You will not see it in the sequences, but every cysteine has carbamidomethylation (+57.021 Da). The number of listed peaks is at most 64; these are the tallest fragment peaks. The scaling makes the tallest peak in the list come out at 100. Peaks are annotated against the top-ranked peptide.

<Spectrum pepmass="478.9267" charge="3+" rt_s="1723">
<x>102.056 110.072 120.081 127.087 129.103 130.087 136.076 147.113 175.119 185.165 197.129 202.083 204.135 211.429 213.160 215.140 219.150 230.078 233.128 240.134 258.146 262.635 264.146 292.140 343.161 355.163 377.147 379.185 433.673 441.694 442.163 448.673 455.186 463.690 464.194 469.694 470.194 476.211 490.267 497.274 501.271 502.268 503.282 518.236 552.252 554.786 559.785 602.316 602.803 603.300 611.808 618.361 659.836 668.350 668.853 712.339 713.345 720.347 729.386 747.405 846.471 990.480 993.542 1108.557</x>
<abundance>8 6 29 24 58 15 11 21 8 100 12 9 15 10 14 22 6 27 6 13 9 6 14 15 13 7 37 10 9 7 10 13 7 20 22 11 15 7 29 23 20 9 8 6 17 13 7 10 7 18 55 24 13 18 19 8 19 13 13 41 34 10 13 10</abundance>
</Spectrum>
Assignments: 147.113: y1 +K, 204.135: y2 +G, 490.267: y5 +GTQ, 618.361: y6 +K, 747.405: y7 +E, 846.471: y8 +V, 993.542: y9 +F, 497.274: y9(2+), 1108.557: y10 +D, 554.786: y10(2+), 611.808: y11(2+) +N, 668.350: y12(2+) +I, 213.160: b2 +VI, 129.103: y1-18, 130.087: y1-17, 729.386: y7-18, 602.803: y11-18(2+), 603.300: y11-17(2+), 659.836: y12-17(2+), 185.165: a2, 202.083: internal ND-28, 230.078: internal ND, 240.134: internal EK-18, 258.146: internal EK, 343.161: internal IND, 377.147: internal NDF, 476.211: internal NDFV, 102.056: imm(E), 120.081: imm(F), 668.853: y12(2+) iso1
ID: VINDFVEKGTQGK, 90%
Modified residues: none | Formula: C63H103N17O21 | Theoretical neutral mass: 1433.7514 Da | Precursor error: +4.8 ppm | Share of listed intensity explained: 64% | Bonds covered: 10 of 12 | Precursor neutral mass: 1433.758 Da | Order not fixed by the main ion series: G9-Q11

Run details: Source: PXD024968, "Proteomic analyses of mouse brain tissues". The sample analysed here came from Mus musculus. Protease for the digest: trypsin. The fragmentation method was HCD, and the measurements were made on Q Exactive HF.